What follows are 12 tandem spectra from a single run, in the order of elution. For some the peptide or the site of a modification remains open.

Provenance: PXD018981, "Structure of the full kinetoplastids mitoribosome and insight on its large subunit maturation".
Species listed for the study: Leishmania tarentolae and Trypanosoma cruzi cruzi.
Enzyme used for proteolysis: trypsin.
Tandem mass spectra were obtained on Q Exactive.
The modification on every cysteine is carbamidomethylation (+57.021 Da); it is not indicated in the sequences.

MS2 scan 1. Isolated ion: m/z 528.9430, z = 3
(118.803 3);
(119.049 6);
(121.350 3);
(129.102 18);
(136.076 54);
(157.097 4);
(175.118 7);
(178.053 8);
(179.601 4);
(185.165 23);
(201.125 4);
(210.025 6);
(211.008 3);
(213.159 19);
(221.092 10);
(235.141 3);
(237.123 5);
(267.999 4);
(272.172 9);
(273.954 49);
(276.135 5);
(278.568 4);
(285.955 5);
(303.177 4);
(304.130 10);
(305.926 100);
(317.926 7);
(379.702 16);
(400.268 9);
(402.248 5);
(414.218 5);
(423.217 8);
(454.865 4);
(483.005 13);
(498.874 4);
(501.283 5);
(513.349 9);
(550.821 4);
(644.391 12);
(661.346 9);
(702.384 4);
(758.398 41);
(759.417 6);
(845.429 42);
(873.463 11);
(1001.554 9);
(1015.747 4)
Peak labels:
m/z 175.118: y1 +R
m/z 272.172: y2 +P
m/z 400.268: y3 +K
m/z 513.349: y4 +L
m/z 644.391: y5 +M
m/z 759.417: y6 +N[+0.9840]
m/z 873.463: y7 +N
m/z 1001.554: y8 +K
m/z 501.283: y8++
m/z 550.821: y9++ +V
m/z 221.092: b2 +YG
m/z 702.384: y12-H2O++
m/z 304.130: b3-H2O
m/z 136.076: immonium Y
Candidates:
1. YGTYVKNN[+0.9840]MLKPR (0.95)

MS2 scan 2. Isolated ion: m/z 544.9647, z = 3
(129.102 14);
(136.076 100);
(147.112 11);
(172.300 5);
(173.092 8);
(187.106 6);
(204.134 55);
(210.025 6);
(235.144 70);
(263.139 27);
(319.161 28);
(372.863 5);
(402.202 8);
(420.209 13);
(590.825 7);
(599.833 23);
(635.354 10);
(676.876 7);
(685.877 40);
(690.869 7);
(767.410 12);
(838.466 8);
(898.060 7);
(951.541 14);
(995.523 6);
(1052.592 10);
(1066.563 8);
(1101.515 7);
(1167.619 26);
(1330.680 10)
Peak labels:
m/z 147.112: y1 +K
m/z 204.134: y2 +G
m/z 319.161: y3 +N[+0.9840]
m/z 420.209: y4 +T
m/z 599.833: y11++
m/z 635.354: y12++ +A
m/z 685.877: y13++ +T
m/z 767.410: y14++ +Y
m/z 263.139: b2 +VY
m/z 129.102: y1-H2O
m/z 187.106: y2-NH3
m/z 402.202: y4-H2O
m/z 590.825: y11-H2O++
m/z 676.876: y13-H2O++
m/z 235.144: a2
m/z 173.092: TA internal
m/z 136.076: immonium Y
Candidates:
1. VYTAPRPLMALTN[+0.9840]GK (0.99)

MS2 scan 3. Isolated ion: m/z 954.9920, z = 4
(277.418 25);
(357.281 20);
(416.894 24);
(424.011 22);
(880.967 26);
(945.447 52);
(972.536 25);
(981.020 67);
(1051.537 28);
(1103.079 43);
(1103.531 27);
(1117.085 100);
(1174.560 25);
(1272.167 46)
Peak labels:
m/z 945.447: y9
m/z 1103.531: y11 +AS
m/z 1174.560: y12 +A
m/z 880.967: b16++
m/z 1117.085: b22++
m/z 1272.167: b26++
m/z 1051.537: b21-H2O++
Candidates:
1. TGSKAIFRRPTLSETDGGSASIPVGGVAASPADTSAPMR with an M+1 precursor (0.60)

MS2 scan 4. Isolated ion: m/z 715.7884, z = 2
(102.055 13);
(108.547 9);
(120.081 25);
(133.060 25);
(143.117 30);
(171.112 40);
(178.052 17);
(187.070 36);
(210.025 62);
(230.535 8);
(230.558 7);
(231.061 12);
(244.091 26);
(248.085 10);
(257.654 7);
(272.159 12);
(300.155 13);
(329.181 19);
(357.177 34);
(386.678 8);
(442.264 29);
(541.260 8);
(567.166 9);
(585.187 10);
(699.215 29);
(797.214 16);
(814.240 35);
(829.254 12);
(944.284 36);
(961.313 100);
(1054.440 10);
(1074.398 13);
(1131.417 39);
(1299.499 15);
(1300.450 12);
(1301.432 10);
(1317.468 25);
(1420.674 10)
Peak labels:
m/z 133.060: y1 +N
m/z 248.085: y2 +D
m/z 699.215: y6
m/z 814.240: y7 +D
m/z 961.313: y8 +F
m/z 1074.398: y9 +I
m/z 1131.417: y10 +G
m/z 1317.468: y12 +GE
m/z 171.112: b2 +LG
m/z 300.155: b3 +E
m/z 357.177: b4 +G
m/z 1054.440: b10
m/z 231.061: y2-NH3
m/z 797.214: y7-NH3
m/z 944.284: y8-NH3
m/z 1300.450: y12-NH3
m/z 143.117: a2
m/z 272.159: a3
m/z 329.181: a4
m/z 187.070: GE internal
m/z 244.091: GEG internal
m/z 102.055: immonium E
m/z 120.081: immonium F
Candidates:
1. LGEGIFDANDEDN with a sodium ion in place of a proton (+21.982 Da); the site is not settled (0.90)

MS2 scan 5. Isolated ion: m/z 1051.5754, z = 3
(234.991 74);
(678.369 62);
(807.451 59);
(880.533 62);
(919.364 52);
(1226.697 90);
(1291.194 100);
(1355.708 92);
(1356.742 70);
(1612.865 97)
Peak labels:
m/z 1226.697: y11
m/z 1355.708: y12 +E
m/z 678.369: y12++
m/z 1612.865: y15 +TGV
m/z 880.533: b8
Candidates:
1. SALPRELIQSSTAALTGVEGQDARKPLQLT with an M+2 precursor (0.55)

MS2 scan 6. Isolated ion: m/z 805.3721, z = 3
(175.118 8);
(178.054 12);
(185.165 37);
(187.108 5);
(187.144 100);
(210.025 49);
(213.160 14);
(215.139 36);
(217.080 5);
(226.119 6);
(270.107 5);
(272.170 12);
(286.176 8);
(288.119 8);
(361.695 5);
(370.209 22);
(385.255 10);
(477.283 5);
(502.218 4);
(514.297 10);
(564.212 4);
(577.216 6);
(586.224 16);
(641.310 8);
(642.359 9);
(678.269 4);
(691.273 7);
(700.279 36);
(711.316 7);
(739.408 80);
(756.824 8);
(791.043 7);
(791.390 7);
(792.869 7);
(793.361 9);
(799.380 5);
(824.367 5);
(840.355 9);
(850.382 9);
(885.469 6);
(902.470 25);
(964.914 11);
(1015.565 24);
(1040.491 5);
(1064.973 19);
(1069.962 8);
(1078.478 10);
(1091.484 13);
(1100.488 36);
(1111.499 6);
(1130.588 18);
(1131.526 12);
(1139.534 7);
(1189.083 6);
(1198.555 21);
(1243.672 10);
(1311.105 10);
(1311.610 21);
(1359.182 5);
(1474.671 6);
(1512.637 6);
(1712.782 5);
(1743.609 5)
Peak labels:
m/z 175.118: y1 +R
m/z 272.170: y2 +P
m/z 385.255: y3 +L
m/z 514.297: y4 +E
m/z 642.359: y5 +Q
m/z 739.408: y6 +P
m/z 370.209: y6++
m/z 902.470: y7 +Y
m/z 1015.565: y8 +L
m/z 1130.588: y9 +D
m/z 1243.672: y10 +I
m/z 792.869: y13++ +STD[+37.9469]
m/z 850.382: y14++ +D
m/z 964.914: y16++ +ND
m/z 1064.973: y18++ +SL
m/z 1100.488: y19++ +A
m/z 215.139: b2 +TL
m/z 286.176: b3 +A
m/z 1512.637: b14
m/z 361.695: y6-NH3++
m/z 1091.484: y19-H2O++
m/z 187.144: a2
m/z 799.380: prec-H2O+++
m/z 226.119: PQ internal
Candidates:
1. TLASLNDDSTDIDLYPQELPR, carrying a calcium ion in place of two protons (+37.947 Da) at an undetermined site (0.90)

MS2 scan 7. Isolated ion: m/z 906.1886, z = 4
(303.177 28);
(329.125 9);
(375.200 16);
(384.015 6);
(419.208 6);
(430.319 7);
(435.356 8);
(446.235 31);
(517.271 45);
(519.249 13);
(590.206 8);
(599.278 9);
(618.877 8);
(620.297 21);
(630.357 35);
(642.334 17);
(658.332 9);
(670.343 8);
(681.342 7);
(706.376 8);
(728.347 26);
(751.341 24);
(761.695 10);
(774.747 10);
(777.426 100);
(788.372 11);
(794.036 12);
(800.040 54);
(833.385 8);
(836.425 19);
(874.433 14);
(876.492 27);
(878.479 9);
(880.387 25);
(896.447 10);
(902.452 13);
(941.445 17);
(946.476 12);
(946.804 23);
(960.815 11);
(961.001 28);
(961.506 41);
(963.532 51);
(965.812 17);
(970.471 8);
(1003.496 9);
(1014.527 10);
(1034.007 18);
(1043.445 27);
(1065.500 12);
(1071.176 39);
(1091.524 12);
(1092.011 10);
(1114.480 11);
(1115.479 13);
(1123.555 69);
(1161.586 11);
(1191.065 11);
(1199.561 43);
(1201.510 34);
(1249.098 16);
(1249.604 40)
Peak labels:
m/z 375.200: y3 +AER
m/z 446.235: y4 +A
m/z 517.271: y5 +A
m/z 630.357: y6 +L
m/z 777.426: y7 +F
m/z 876.492: y8 +V
m/z 963.532: y9 +S
m/z 1123.555: y10 +C
m/z 599.278: b5
m/z 642.334: b11++
m/z 706.376: b12++ +K
m/z 1034.007: b17++
m/z 1091.524: b18++ +D
m/z 761.695: b19+++ +T
m/z 1199.561: b20++ +D
m/z 800.040: b20+++
m/z 1249.098: b21++ +V
m/z 833.385: y15-NH3++
m/z 1249.604: b21++ isotope
Candidates:
1. RPETDTNEKLVKYTDFEDTDVCSVFLAAAER with an M+2 precursor (0.99)

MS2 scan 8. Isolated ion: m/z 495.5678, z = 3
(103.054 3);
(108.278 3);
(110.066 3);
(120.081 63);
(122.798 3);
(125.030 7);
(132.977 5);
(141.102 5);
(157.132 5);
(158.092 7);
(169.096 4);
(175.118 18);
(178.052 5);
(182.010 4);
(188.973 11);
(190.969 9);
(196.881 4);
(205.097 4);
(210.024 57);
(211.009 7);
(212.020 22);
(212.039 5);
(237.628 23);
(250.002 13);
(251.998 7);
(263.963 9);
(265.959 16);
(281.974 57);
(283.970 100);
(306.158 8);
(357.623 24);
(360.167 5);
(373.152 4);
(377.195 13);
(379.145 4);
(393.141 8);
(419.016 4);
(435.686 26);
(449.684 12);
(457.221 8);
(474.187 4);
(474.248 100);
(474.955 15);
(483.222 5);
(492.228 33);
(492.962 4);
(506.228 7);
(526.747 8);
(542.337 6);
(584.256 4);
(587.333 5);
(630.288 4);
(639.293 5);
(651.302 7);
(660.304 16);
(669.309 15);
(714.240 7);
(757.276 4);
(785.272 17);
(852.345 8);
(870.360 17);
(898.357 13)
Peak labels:
m/z 175.118: y1 +R
m/z 306.158: y2 +M
m/z 377.195: y3 +A
m/z 474.248: y4 +P
m/z 237.628: y4++
m/z 587.333: y5 +I
m/z 526.747: y10++
m/z 584.256: y11++ +D
m/z 669.309: y13++ +GL
m/z 205.097: b2 +FG
m/z 714.240: b7
m/z 785.272: b8 +A
m/z 898.357: b9 +L
m/z 158.092: y1-NH3
m/z 360.167: y3-NH3
m/z 457.221: y4-NH3
m/z 660.304: y13-H2O++
m/z 757.276: a8
m/z 870.360: a9
m/z 120.081: immonium F
Candidates:
1. FGLDGGEALIPAMR plus a calcium ion in place of two protons (+37.947 Da), site not determined (0.90)

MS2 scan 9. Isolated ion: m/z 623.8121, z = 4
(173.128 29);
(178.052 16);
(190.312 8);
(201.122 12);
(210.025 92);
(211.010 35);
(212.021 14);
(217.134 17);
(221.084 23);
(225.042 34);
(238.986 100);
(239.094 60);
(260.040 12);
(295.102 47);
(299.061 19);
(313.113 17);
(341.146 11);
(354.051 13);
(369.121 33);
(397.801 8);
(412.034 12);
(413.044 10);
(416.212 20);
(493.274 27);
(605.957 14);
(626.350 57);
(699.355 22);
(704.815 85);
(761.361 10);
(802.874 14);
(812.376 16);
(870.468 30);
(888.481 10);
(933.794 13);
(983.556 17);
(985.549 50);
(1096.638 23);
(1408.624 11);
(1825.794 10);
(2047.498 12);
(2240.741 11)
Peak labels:
m/z 416.212: y4
m/z 626.350: y6 +PL
m/z 870.468: y8 +PF
m/z 1408.624: b11
m/z 704.815: b11++
m/z 761.361: b12++ +I
m/z 802.874: b13-H2O++
Candidates:
1. ANEFHVRYFEDITPFPLN[+0.9840]GPK (0.80)

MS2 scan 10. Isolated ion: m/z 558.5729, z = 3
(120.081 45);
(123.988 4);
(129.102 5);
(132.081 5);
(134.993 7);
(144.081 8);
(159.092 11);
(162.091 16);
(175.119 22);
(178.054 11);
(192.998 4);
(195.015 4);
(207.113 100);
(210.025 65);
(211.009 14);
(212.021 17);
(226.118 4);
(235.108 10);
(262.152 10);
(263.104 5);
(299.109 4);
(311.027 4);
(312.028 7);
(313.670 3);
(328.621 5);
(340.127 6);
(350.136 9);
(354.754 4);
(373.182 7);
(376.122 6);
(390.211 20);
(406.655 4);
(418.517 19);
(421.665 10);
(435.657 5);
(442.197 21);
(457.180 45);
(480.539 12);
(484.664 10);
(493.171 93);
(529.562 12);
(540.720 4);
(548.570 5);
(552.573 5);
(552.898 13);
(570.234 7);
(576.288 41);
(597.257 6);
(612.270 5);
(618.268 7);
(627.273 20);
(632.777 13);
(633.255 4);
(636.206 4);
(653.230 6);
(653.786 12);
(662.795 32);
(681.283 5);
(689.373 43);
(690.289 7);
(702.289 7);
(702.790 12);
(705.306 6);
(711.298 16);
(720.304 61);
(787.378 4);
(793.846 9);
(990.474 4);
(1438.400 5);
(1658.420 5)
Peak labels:
m/z 175.119: y1 +R
m/z 262.152: y2 +S
m/z 390.211: y3 +Q
m/z 576.288: y4 +W
m/z 689.373: y5 +L
m/z 627.273: y9++
m/z 662.795: y10++ +A
m/z 442.197: y10+++
m/z 720.304: y11++ +D
m/z 480.539: y11+++
m/z 793.846: y12++ +F
m/z 529.562: y12+++
m/z 235.108: b2 +SF
m/z 350.136: b3 +D
m/z 373.182: y3-NH3
m/z 570.234: y8-NH3++
m/z 618.268: y9-H2O++
m/z 653.786: y10-H2O++
m/z 711.298: y11-H2O++
m/z 207.113: a2
m/z 552.573: prec-H2O+++
m/z 552.898: prec-NH3+++
m/z 226.118: PQ internal
m/z 263.104: FD internal
m/z 120.081: immonium F
m/z 159.092: immonium W
Candidates:
1. SFDAPQWDLWQSR with a calcium ion in place of two protons (+37.947 Da); the site is not settled (0.90)

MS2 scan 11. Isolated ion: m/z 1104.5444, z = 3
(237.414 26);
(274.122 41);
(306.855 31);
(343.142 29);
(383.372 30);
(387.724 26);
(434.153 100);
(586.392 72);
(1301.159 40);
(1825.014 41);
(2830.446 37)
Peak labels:
m/z 586.392: y5
m/z 1301.159: y24++
m/z 274.122: b2 +LC
m/z 434.153: b3 +C
Candidates:
1. LCCIYGLGLQGSFESAFSN[+0.9840]YIVEDPITKK with an M+1 precursor (0.35)
2. LCCIYGLGLQGSFESAFSNYIVEDPITKK with an M+2 precursor (0.15)
3. LCCIYGLGLQ[+0.9840]GSFESAFSNYIVEDPITKK with an M+1 precursor (0.10)
The extra dalton could be deamidation or an isotope peak.

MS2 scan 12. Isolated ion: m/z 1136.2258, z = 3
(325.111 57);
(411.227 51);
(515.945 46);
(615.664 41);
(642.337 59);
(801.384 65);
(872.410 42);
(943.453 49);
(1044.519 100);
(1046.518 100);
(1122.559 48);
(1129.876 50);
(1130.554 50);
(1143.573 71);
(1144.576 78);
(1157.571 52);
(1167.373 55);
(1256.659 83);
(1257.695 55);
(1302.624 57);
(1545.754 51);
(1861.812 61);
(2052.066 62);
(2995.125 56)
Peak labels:
m/z 411.227: y3 +TYK
m/z 1046.518: y10
m/z 1302.624: y12 +QQ
m/z 801.384: b6
m/z 872.410: b7 +A
m/z 943.453: b8 +A
m/z 1044.519: b9 +T
m/z 1143.573: b10 +V
m/z 1256.659: b11 +L
m/z 1157.571: y11-NH3
m/z 1129.876: prec-NH3+++
m/z 1144.576: b10 isotope
Candidates:
1. IRTWEDAATVLDCTVEELQQAN[+0.9840]GHAALTYK with an M+2 precursor (0.85)